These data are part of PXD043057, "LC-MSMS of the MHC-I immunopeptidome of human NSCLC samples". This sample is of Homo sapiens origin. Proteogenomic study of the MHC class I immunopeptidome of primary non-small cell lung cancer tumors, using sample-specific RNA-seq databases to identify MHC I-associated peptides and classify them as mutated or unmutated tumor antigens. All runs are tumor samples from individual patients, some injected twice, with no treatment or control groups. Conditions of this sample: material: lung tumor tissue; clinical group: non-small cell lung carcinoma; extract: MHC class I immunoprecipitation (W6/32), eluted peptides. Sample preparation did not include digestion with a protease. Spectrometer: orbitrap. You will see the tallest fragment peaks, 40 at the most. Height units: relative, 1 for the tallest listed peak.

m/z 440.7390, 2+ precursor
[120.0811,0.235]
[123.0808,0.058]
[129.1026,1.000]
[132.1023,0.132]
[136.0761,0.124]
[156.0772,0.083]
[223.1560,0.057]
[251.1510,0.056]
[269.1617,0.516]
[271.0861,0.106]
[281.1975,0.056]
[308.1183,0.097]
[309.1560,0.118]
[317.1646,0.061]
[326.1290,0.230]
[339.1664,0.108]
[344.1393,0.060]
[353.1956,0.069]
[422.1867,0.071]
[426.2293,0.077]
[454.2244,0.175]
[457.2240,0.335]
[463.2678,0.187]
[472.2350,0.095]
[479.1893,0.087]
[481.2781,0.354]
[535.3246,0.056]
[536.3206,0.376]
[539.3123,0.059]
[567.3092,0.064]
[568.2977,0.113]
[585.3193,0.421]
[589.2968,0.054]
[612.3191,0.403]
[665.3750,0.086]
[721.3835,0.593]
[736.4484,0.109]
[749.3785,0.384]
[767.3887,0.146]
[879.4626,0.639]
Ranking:
- (pyro)-QAIKGMHI | 0.99
Calculated monoisotopic mass: 879.4637 Da
Bond coverage: 5 of 7
Organism: Homo sapiens
Residues whose order the peaks leave open: Q1-I3
Peak assignments: y1 at 132.1023 | y2-H2O at 251.1510 | y2 at 269.1617 | int. KGM at 317.1646 | int. GMH at 326.1290 | int. KGMH at 454.2244 | y4 at 457.2240 | b5-H2O at 463.2678 | b5 at 481.2781 | y5-NH3 at 568.2977 | y5 at 585.3193 | b6 at 612.3191 | a7 at 721.3835 | b7 at 749.3785